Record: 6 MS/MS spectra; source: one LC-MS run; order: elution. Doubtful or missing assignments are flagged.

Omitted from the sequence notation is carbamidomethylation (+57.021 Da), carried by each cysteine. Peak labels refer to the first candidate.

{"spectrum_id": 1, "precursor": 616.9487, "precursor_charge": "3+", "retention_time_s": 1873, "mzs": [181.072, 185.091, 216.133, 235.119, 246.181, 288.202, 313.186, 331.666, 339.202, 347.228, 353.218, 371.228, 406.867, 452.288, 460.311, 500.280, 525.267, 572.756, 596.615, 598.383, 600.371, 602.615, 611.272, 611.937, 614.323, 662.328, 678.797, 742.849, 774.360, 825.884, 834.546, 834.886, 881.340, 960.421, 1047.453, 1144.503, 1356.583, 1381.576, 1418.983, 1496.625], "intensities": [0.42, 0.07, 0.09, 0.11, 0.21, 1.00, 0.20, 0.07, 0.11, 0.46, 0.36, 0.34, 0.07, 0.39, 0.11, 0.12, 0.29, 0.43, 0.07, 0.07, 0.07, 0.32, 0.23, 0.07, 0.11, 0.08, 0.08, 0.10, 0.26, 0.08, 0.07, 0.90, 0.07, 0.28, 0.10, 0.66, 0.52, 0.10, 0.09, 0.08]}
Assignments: 181.07: b1+ | 185.09: internal-PS | 216.13: internal-SK | 288.20: y2+ | 313.19: internal-PSK | 500.28: y4+ | 525.27: internal-PSKPD | 572.76: y10++ | 611.27: precursor-NH3+++ | 614.32: y5+ | 678.80: y12++ | 742.85: y13++ | 774.36: y6+ | 825.88: y15-H2O++ | 834.89: y15++ | 960.42: y8+ | 1047.45: y9+ | 1144.50: y10+ | 1356.58: y12+
Candidates, best first: {"[Carbamyl]-HPSKPDPSGECNPDLR": "99%"}

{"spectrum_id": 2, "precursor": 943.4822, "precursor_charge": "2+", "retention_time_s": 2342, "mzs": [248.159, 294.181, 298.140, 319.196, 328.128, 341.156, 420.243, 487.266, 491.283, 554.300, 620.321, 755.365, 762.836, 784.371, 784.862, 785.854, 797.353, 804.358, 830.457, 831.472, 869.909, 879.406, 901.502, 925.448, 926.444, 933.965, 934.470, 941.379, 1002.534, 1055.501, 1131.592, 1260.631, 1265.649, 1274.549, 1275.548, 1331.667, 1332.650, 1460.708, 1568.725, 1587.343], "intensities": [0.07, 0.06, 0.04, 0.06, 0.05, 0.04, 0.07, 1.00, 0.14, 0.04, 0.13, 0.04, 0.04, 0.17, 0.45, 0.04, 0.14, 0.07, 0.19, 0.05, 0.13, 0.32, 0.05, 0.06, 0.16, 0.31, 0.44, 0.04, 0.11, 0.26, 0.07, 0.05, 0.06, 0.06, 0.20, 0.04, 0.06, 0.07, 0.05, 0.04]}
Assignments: 248.16: y2+ | 298.14: internal-PAE | 319.20: y3+ | 420.24: y4+ | 491.28: y5+ | 554.30: b5+ | 620.32: y6+ | 830.46: y8+ | 901.50: y9+ | 933.97: precursor-H2O++ | 934.47: precursor-NH3++ | 1002.53: y10+ | 1055.50: b10+ | 1131.59: y11+ | 1260.63: y12+ | 1265.65: b12+ | 1331.67: y13+
Candidates, best first: {"KPAEQAEETAPIEATATK via the M+1 peak": "90%"}

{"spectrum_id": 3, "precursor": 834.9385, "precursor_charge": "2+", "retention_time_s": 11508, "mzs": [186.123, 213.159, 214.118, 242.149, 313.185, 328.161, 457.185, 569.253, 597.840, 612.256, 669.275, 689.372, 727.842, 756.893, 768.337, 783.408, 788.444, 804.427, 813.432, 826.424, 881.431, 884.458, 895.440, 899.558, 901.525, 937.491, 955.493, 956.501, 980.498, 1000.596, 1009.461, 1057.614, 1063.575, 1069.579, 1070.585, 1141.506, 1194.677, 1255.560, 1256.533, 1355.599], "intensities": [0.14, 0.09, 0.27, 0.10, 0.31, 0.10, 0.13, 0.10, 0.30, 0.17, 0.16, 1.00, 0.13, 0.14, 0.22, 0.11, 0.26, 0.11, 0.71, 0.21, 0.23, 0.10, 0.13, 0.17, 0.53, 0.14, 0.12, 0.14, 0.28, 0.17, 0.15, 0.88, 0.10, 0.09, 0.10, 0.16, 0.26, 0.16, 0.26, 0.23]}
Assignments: 213.16: internal-VL | 457.19: b4-H2O+ | 597.84: y12++ | 612.26: b5+ | 669.28: b6+ | 689.37: y7+ | 756.89: y15++ | 768.34: b7+ | 788.44: y8+ | 826.42: precursor-NH3++ | 881.43: b8+ | 901.53: y9+ | 980.50: b9+ | 1000.60: y10+ | 1057.61: y11+ | 1194.68: y12+
Candidates, best first: {"[Carbamyl]-LCSAHGVLVPGGFGVR": "90%"}

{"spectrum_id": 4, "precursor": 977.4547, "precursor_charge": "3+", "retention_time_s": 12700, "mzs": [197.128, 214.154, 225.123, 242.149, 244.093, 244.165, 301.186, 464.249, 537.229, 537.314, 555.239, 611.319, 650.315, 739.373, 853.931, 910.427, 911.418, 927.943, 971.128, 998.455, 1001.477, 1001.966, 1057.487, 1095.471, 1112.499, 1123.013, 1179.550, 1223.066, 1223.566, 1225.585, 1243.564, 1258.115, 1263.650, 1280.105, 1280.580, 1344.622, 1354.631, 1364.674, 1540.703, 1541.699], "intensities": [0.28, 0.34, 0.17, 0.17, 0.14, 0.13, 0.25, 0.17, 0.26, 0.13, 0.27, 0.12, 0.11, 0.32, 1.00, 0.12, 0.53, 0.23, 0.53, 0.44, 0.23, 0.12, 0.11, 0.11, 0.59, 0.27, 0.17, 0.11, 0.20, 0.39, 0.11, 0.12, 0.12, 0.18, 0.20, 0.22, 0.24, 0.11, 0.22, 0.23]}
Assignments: 214.15: a2+ | 225.12: b2-NH3+ | 242.15: b2+ | 244.09: internal-EN | 244.17: y2+ | 301.19: y3+ | 464.25: y4+ | 555.24: b5-NH3+ | 611.32: y5+ | 739.37: y7+ | 910.43: b8-H2O+ | 911.42: y9+ | 927.94: y17++ | 971.13: precursor-H2O+++ | 998.46: y10+ | 1001.48: y18++ | 1057.49: b9-H2O+ | 1095.47: y11-NH3+ | 1112.50: y11+ | 1123.01: y20++ | 1179.55: y21++ | 1223.07: y22++ | 1223.57: y22++ isotope | 1225.59: y12+ | 1243.56: b11-H2O+ | 1280.11: y23++ | 1344.62: y24++ | 1354.63: y13+ | 1540.70: y14+ | 1541.70: y14+ isotope
Candidates, best first: {"QLENSLNEFGEKWELNSGDGAFYGPK via the M+1 peak": "85%"}

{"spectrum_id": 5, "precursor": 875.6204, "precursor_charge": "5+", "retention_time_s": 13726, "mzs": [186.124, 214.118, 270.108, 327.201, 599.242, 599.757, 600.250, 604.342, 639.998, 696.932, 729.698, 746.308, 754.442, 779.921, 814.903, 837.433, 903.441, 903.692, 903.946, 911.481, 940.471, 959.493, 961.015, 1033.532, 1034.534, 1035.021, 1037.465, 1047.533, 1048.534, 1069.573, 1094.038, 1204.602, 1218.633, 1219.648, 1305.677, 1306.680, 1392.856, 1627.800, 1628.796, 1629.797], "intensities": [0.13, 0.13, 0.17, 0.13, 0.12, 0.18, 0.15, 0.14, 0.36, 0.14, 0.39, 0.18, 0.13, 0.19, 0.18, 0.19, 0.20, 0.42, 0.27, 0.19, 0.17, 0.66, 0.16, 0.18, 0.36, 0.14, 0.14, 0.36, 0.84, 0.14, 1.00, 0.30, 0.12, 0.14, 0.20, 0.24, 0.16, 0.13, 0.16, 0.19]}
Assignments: 270.11: internal-PGD | 327.20: internal-QVV | 599.24: b7-NH3+ | 600.25: b7-NH3+ isotope | 604.34: y5+ | 640.00: y17+++ | 729.70: y20+++ | 746.31: b8-NH3+ | 779.92: y14++ | 837.43: y15++ | 959.49: y17++ | 1037.47: b18++ | 1094.04: y20++
Candidates, best first: {"SNTGGQAFPQCVFDHWQILPGDPFDNSSRPSQVVAETRK via the M+1 peak": "40%", "SN[Deamidated]TGGQAFPQCVFDHWQILPGDPFDNSSRPSQVVAETRK": "10%"}

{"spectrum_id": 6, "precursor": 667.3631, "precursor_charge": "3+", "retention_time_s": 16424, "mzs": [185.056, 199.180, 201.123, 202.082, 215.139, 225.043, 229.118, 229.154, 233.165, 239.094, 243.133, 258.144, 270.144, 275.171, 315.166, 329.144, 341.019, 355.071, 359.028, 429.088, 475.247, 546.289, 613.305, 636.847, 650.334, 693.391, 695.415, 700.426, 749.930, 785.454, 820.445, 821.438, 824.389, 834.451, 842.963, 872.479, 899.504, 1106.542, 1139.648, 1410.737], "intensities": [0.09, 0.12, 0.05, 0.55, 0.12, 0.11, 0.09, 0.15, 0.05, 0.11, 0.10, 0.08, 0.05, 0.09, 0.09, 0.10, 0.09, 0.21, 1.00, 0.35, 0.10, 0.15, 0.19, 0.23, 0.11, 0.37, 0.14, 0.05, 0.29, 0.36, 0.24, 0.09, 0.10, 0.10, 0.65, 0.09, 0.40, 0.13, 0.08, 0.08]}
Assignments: 185.06: b2-NH3+ | 201.12: internal-LS | 202.08: b2+ | 215.14: internal-LE-CO | 229.12: internal-ID | 243.13: internal-LE | 258.14: y2-NH3+ | 275.17: y2+ | 315.17: b3+ | 329.14: internal-AEQ | 475.25: y4+ | 546.29: y5+ | 636.85: y11++ | 693.39: y12++ | 749.93: y13++ | 785.45: y14++ | 834.45: y15-NH3++ | 842.96: y15++ | 899.50: y16++
Candidates, best first: {"SNIDALLSRLEQIAAEQK via the M+1 peak": "90%"}

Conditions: The specimen is from Homo sapiens. The sample: material: cell lysate tryptic digest; method: 1D RP UHPLC-MS/MS, 360 min gradient. The sample was digested using trypsin. Fragmentation was carried out by HCD.